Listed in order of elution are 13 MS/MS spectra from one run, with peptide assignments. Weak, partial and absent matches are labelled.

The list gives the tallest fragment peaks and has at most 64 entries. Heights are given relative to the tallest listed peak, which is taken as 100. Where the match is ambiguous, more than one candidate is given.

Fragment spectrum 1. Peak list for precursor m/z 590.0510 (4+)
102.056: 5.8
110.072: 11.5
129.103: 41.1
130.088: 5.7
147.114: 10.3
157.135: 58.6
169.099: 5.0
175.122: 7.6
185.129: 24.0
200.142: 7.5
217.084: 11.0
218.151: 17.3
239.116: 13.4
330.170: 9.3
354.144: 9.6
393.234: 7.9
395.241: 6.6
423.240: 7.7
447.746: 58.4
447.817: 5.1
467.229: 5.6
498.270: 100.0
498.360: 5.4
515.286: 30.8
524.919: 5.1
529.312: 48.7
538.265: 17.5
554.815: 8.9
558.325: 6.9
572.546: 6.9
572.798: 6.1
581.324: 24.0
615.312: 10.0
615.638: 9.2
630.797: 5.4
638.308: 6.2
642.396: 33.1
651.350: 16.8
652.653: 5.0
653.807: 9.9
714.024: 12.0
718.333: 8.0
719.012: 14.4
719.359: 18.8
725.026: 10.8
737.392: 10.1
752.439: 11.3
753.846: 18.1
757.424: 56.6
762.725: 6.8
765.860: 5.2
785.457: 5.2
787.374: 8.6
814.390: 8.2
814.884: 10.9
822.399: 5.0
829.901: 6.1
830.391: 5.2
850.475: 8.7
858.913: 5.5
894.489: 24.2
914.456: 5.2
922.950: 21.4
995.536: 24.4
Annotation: {"y1": 147.114, "y2": 218.151, "y5": 515.286, "y8": 785.457, "y8²⁺": 393.234, "y13²⁺": 653.807, "y14²⁺": 718.333, "y15²⁺": 753.846, "y19²⁺": 922.950, "y19³⁺": 615.638, "y22³⁺": 725.026, "y23³⁺": 762.725, "b2": 185.129, "b8": 752.439, "b13²⁺": 638.308, "b17²⁺": 822.399, "b22³⁺": 714.024, "y1-H2O": 129.103, "y1-NH3": 130.088, "y2-H2O": 200.142, "y3-NH3": 330.170, "y5-NH3": 498.270, "y17-H2O²⁺": 829.901, "y17-NH3²⁺": 830.391, "a2": 157.135, "imm(E)": 102.056}
Best match: ALEAKPAAVAEDAPAEAAKPAEAK and a calcium ion in place of two protons (+37.947 Da), position not fixed by the fragments
How sure: fairly high
From protein: Heterodisulfide reductase subunit A (C3Y92_17695, A0A4P6HU23)

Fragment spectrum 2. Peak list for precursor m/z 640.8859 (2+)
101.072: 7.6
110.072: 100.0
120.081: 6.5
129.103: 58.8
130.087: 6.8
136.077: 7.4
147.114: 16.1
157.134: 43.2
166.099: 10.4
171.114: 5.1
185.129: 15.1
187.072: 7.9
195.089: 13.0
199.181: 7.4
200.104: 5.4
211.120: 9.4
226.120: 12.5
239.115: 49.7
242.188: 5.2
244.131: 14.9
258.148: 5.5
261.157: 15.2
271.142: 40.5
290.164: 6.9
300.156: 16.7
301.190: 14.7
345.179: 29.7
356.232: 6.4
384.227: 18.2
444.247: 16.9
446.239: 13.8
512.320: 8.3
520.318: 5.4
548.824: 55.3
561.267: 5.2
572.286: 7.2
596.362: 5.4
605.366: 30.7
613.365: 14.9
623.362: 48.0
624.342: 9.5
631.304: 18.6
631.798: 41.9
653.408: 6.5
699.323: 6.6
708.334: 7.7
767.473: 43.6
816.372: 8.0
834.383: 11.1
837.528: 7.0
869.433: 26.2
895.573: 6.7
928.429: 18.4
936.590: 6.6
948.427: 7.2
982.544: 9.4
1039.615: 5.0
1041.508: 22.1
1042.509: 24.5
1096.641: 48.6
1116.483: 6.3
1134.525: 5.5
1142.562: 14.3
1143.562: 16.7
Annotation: {"y1": 147.114, "y2": 244.131, "y3": 345.179, "y4": 444.247, "y7": 767.473, "y8": 895.573, "y10": 1039.615, "y10²⁺": 520.318, "y11": 1096.641, "y11²⁺": 548.824, "y12²⁺": 605.366, "b2": 185.129, "b9": 837.528, "b10": 936.590, "y1-H2O": 129.103, "y1-NH3": 130.087, "y2-H2O": 226.120, "y12-H2O²⁺": 596.362, "a2": 157.134}
Best match: ALGGSKPLIVTD[-18.0106]K
How sure: fairly high
Alternatives: ALGGSKPLIVT[-18.0106]DK, very low
The doubt is over which residue is modified.
Modified residues: dehydration on D12
Elemental formula: C58H101N15O17
Bond coverage: 9 of 12
From protein: L-threonine dehydrogenase (C3Y92_00550, A0A4P6HFU0)

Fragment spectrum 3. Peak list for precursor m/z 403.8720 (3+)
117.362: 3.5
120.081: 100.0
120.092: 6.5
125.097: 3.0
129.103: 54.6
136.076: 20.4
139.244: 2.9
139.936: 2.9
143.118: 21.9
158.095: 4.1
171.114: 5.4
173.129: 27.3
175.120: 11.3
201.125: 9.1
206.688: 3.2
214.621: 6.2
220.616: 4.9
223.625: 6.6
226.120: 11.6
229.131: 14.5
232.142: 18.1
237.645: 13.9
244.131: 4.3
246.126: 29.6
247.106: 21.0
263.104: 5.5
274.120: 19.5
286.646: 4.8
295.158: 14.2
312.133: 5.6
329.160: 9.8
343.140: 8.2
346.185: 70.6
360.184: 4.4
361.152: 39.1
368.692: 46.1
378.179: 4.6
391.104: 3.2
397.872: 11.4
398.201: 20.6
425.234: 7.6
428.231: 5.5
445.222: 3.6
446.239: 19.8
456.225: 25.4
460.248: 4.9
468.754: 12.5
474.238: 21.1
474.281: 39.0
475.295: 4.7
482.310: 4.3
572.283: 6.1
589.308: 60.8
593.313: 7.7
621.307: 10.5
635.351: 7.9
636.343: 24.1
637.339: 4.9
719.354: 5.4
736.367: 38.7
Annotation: {"y1": 175.120, "y2": 232.142, "y3": 346.185, "y4": 474.281, "y4²⁺": 237.645, "y5": 589.308, "y5²⁺": 295.158, "y6²⁺": 368.692, "y7²⁺": 425.234, "b3": 361.152, "b4": 474.238, "b5": 621.307, "y1-NH3": 158.095, "y3-NH3": 329.160, "y4-NH3²⁺": 229.131, "y5-NH3": 572.283, "y5-NH3²⁺": 286.646, "y6-NH3": 719.354, "b2-H2O": 274.120, "b3-H2O": 343.140, "b4-H2O": 456.225, "a4": 446.239, "a5": 593.313, "parent-H2O³⁺": 397.872, "parent-NH3³⁺": 398.201, "int DK": 244.131, "int FD": 263.104, "imm(F)": 120.081, "imm(Y)": 136.076}
Best match: QYS[-18.0106]IFDKNGR
How sure: medium

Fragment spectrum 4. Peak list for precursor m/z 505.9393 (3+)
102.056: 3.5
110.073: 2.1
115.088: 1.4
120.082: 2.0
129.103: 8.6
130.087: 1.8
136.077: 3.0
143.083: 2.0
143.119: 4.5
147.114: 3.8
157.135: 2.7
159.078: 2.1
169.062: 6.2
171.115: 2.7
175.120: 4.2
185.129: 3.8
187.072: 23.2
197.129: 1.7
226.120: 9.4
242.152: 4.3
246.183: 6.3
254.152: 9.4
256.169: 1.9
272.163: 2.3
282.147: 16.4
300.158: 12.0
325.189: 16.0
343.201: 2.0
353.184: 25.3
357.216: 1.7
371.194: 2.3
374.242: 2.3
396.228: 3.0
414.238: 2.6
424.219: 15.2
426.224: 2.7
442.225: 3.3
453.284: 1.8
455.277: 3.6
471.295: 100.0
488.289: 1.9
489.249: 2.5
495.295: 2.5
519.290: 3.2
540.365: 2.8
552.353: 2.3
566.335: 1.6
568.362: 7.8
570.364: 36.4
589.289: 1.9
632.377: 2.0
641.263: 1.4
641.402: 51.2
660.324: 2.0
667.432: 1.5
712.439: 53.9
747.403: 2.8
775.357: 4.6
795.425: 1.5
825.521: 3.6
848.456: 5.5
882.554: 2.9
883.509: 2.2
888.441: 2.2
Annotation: {"y1": 175.120, "y3": 426.224, "y4": 589.289, "y5": 660.324, "y6": 775.357, "y7": 888.441, "imm(E)": 102.056, "imm(H)": 110.073, "imm(Y)": 136.077}
Best match: KLSGELLDAYHNR
How sure: medium

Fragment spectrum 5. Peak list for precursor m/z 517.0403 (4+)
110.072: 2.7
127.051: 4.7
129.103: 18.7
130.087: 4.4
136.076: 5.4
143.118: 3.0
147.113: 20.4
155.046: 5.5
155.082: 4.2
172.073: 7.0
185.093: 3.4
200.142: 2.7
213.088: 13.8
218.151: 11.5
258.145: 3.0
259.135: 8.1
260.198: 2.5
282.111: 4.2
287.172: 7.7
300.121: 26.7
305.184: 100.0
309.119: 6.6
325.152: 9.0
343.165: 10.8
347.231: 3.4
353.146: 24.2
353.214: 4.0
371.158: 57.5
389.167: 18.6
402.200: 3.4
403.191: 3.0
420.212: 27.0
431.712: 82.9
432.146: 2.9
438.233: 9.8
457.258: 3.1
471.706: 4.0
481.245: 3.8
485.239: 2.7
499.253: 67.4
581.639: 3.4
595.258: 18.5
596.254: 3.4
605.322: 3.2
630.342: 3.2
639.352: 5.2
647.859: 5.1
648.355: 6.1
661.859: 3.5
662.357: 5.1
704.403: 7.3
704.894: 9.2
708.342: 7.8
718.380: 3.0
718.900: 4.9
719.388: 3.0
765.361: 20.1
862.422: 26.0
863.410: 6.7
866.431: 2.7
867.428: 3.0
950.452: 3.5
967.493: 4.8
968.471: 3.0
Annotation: {"y1": 147.113, "y2": 218.151, "y3": 305.184, "y4": 420.212, "y5²⁺": 259.135, "y6": 630.342, "b8": 967.493, "b11²⁺": 605.322, "b12²⁺": 661.859, "y1-H2O": 129.103, "y1-NH3": 130.087, "y2-H2O": 200.142, "y3-H2O": 287.172, "y4-H2O": 402.200, "y5-H2O": 499.253, "b7-NH3": 867.428, "int PDS-H2O": 282.111, "int PDS": 300.121, "int PDSA": 371.158, "b12²⁺ iso1": 662.357}
Best match: RLEQEEVT[-18.0106]KGGIIIPDSAK
How sure: very low
Alternatives: RLEQE[-18.0106]EVTKGGIIIPDSAK, very low; RLEQEE[-18.0106]VTKGGIIIPDSAK, very low; RLE[-18.0106]QEEVTKGGIIIPDSAK, very low
The doubt is over which residue is modified.

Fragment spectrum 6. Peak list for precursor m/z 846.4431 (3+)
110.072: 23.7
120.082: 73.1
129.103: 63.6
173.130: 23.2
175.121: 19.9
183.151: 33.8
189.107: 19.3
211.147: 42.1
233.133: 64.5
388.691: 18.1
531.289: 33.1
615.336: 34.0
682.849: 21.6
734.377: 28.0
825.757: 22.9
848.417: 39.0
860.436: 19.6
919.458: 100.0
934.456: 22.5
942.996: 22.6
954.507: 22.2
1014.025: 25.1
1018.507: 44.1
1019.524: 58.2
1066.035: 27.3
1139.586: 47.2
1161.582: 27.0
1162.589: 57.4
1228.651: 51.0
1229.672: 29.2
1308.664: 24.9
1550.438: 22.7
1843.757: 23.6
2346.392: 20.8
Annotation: {"y1": 175.121, "y5": 531.289, "y8": 848.417, "y9": 919.458, "y10": 1018.507, "y12": 1228.651, "b6": 734.377, "b11": 1161.582, "b12": 1308.664, "a2": 173.130, "imm(F)": 120.082, "b11 iso1": 1162.589}
Best match: SLEEKFGAAIDFPLVADTTGEVAR via the M+1 peak
How sure: fairly high
Modified residues: none
Elemental formula: C113H178N28O38
Bond coverage: 8 of 23
From protein: Peroxiredoxin (C3Y92_04570, A0A4P6HJC4)

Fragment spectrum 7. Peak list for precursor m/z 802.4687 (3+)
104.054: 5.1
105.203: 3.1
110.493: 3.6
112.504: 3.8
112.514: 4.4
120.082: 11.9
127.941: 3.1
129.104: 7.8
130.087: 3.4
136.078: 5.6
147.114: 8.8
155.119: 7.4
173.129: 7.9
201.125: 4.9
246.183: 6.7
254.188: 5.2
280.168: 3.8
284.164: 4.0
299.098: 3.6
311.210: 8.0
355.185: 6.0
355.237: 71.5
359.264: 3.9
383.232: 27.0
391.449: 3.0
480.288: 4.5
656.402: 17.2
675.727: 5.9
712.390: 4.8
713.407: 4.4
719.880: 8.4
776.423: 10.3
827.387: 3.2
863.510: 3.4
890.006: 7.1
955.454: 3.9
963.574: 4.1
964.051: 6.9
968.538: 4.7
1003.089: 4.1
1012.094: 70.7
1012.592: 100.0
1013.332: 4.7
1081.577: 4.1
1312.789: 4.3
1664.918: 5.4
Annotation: {"y1": 147.114, "y2": 246.183, "y3": 359.264, "y11²⁺": 656.402, "y15²⁺": 863.510, "y17²⁺": 963.574, "y18²⁺": 1012.094, "b2": 201.125, "b3": 284.164, "b4": 383.232, "b5": 480.288, "y1-H2O": 129.104, "y1-NH3": 130.087, "y18-H2O²⁺": 1003.089, "a2": 173.129, "a4": 355.237, "int T[-18.0106]VP": 280.168, "imm(M)": 104.054, "y18²⁺ iso1": 1012.592}
Best match: TVT[-18.0106]VPSITVVDVRPEMNLILVK
How sure: low

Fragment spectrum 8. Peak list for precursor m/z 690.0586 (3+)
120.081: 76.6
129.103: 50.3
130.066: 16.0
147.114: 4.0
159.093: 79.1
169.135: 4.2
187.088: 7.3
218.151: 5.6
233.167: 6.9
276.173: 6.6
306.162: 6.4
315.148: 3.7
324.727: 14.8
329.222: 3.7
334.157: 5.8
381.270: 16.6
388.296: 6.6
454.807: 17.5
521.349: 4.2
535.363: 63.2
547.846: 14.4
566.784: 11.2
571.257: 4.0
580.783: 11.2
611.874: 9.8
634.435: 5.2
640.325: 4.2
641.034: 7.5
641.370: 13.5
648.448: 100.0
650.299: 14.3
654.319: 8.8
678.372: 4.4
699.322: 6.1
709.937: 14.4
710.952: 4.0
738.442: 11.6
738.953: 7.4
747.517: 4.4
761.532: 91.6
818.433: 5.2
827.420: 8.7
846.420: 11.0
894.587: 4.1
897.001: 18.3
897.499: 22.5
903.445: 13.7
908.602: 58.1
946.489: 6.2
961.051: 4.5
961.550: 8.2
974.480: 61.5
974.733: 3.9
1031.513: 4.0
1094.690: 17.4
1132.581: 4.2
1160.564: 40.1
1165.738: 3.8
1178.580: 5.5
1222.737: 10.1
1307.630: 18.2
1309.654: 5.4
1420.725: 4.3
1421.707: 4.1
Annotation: {"y1": 147.114, "y3": 388.296, "y5": 648.448, "y5²⁺": 324.727, "y6": 761.532, "y6²⁺": 381.270, "y7": 908.602, "y7²⁺": 454.807, "b11": 1160.564, "b12": 1307.630, "b13": 1420.725, "y1-H2O": 129.103, "imm(F)": 120.081}
Best match: IQDFTPSQATAFIFLLKK
How sure: low

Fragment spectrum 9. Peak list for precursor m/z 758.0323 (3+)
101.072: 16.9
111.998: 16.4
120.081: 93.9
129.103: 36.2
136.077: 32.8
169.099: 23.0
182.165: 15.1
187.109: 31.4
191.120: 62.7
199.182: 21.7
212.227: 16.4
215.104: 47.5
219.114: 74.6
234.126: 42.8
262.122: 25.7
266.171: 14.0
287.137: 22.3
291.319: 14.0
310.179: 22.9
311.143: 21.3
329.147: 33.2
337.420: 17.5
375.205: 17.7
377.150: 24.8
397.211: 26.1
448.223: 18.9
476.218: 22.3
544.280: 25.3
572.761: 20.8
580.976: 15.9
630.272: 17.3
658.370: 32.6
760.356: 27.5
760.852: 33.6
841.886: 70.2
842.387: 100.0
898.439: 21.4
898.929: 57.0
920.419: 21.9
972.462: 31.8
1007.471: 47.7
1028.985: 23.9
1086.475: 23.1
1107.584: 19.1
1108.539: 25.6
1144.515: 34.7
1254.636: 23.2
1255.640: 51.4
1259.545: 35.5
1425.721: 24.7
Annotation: {"y2": 310.179, "y3": 397.211, "y4": 544.280, "y8": 920.419, "y10": 1144.515, "y10²⁺": 572.761, "y11": 1259.545, "y11²⁺": 630.272, "y13²⁺": 760.356, "y14²⁺": 841.886, "y17²⁺": 1028.985, "b2": 215.104, "b3": 329.147, "b4": 476.218, "y1-H2O": 129.103, "a2": 187.109, "a4": 448.223, "int NFI": 375.205, "int DNF": 377.150, "imm(F)": 120.081, "imm(Y)": 136.077, "y13²⁺ iso1": 760.852, "y14²⁺ iso1": 842.387}
Best match: VDNFIYFIDHSSSMAFSYK via the M+1 peak
How sure: fairly high
Modified residues: none
Elemental formula: C106H147N23O31S
Bond coverage: 11 of 18
From protein: OmpA-like domain-containing protein (C3Y92_01590, A0A4V0YQE3)

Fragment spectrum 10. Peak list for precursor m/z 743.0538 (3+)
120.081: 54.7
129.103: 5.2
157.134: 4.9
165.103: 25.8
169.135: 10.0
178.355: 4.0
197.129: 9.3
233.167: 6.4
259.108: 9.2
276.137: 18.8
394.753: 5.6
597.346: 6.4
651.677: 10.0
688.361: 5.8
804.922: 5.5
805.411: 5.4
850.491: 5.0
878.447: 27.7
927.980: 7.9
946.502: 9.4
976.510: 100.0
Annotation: {"y14²⁺": 804.922, "y15²⁺": 878.447, "y16²⁺": 927.980, "y17²⁺": 976.510, "b2": 276.137, "b2-NH3": 259.108, "int PV-CO": 169.135, "int PV": 197.129, "imm(F)": 120.081}
Best match: FQPVFVDEPTVEDTISILR, carrying a sodium ion in place of a proton (+21.982 Da) at an undetermined site
How sure: low

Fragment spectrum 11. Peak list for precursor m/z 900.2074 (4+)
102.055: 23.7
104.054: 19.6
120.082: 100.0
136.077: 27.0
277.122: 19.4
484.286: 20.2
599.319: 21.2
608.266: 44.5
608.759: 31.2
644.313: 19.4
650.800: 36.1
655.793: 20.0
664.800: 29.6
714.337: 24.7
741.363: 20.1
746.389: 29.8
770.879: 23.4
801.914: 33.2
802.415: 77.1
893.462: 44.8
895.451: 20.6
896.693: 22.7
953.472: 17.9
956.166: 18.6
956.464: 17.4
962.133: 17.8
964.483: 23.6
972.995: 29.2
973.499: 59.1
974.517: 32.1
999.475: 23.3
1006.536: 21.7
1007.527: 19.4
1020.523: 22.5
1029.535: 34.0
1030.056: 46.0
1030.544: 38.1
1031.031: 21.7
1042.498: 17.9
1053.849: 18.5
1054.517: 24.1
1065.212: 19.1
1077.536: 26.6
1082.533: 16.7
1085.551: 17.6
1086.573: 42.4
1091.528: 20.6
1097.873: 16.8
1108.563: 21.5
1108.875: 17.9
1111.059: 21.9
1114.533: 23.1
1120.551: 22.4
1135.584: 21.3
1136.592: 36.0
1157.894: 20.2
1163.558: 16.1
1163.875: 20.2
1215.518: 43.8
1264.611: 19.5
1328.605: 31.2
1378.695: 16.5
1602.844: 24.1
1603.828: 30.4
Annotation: {"y4": 484.286, "y5": 599.319, "y6": 746.389, "y7": 893.462, "y8": 1006.536, "y9": 1135.584, "y10": 1264.611, "y13": 1602.844, "y13²⁺": 801.914, "y17²⁺": 972.995, "y18²⁺": 1029.535, "b13": 1215.518, "b13²⁺": 608.266, "b14": 1328.605, "b14²⁺": 664.800, "b15²⁺": 714.337, "b16²⁺": 770.879, "b23²⁺": 1111.059, "y17-NH3²⁺": 964.483, "y18-H2O²⁺": 1020.523, "b14-H2O²⁺": 655.793, "imm(E)": 102.055, "imm(M)": 104.054, "imm(F)": 120.082, "y17²⁺ iso1": 973.499}
Best match: GSGLTNMHGSTGDIVLLGT[-18.0106]TTPQLEEIFFDVTHK
How sure: very low
Alternatives: GSGLTNMHGSTGDIVLLGTT[-18.0106]TPQLEEIFFDVTHK, very low; GSGLTNMHGSTGDIVLLGTTT[-18.0106]PQLEEIFFDVTHK, very low
The doubt is over which residue is modified.

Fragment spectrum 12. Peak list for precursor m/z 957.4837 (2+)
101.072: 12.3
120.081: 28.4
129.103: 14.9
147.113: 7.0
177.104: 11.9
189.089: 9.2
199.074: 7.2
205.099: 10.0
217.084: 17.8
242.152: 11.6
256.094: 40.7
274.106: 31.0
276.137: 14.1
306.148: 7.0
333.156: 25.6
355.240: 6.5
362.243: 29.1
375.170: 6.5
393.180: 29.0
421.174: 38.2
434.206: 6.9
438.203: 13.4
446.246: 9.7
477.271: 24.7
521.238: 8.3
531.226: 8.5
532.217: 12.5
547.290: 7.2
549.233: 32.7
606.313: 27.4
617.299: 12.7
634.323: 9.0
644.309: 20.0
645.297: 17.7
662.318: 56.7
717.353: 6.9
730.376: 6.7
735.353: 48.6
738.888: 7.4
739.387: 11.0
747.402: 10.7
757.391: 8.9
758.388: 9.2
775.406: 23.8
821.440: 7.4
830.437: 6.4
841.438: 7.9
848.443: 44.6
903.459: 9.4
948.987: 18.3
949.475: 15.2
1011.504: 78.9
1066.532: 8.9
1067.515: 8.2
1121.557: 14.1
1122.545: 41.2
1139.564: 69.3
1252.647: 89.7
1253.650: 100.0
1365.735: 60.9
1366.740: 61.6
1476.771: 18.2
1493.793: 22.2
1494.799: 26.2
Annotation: {"y1": 147.113, "y3": 362.243, "y4": 477.271, "y5": 606.313, "y6": 735.353, "y7": 848.443, "y8": 1011.504, "y9": 1139.564, "y10": 1252.647, "y11": 1365.735, "y12": 1493.793, "y12²⁺": 747.402, "b2": 217.084, "b3": 274.106, "b4": 421.174, "b5": 549.233, "b6": 662.318, "b7": 775.406, "b8": 903.459, "b9": 1066.532, "y1-H2O": 129.103, "y6-H2O": 717.353, "y7-H2O": 830.437, "y9-H2O": 1121.557, "y9-NH3": 1122.545, "y12-NH3": 1476.771, "y12-NH3²⁺": 738.888, "b2-H2O": 199.074, "b3-H2O": 256.094, "b5-H2O": 531.226, "b6-H2O": 644.309, "b6-NH3": 645.297, "b7-H2O": 757.391, "a2": 189.089, "a4": 393.180, "a5": 521.238, "a6": 634.323, "int GF-CO": 177.104, "int GF": 205.099, "int QL": 242.152, "int FQ": 276.137, "int TGF": 306.148, "int GFQ": 333.156, "int TGFQ": 434.206, "imm(Q)": 101.072, "imm(F)": 120.081, "y12-NH3²⁺ iso1": 739.387, "y10 iso1": 1253.650, "y11 iso1": 1366.740, "y12 iso1": 1494.799}
Best match: DTGFQLLQYLEEDSKK
How sure: high
Modified residues: none
Elemental formula: C85H132N20O30
Bond coverage: 13 of 15
From protein: Adenylyl-sulfate reductase subunit alpha (aprA, A0A4P6HRV0)

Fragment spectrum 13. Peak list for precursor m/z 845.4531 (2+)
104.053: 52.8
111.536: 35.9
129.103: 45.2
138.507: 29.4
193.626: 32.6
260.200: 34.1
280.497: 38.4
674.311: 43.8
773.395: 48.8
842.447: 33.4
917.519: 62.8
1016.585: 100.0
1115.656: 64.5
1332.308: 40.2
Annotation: {"y2": 260.200, "y8": 917.519, "y9": 1016.585, "y10": 1115.656, "b7": 773.395, "y1-H2O": 129.103, "imm(M)": 104.053}
Best match: ADMEKVVTWIDAAIK
How sure: fairly high
Modified residues: none
Elemental formula: C76H124N18O23S
Bond coverage: 4 of 14
From protein: Serine hydroxymethyltransferase (glyA, A0A4P6HII6)

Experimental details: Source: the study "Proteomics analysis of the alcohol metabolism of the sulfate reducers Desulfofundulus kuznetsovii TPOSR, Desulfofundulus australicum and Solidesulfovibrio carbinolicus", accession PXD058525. Conditions of this sample: material: cells; genotype: wild type; treatment: electron donor: ethanol; dose: 20 mM; medium: sulfate basal medium with cobalt and vitamin B12; time: mid-exponential phase. Protein digestion was performed with trypsin. MS/MS on Orbitrap Exploris 480, fragmentation by HCD.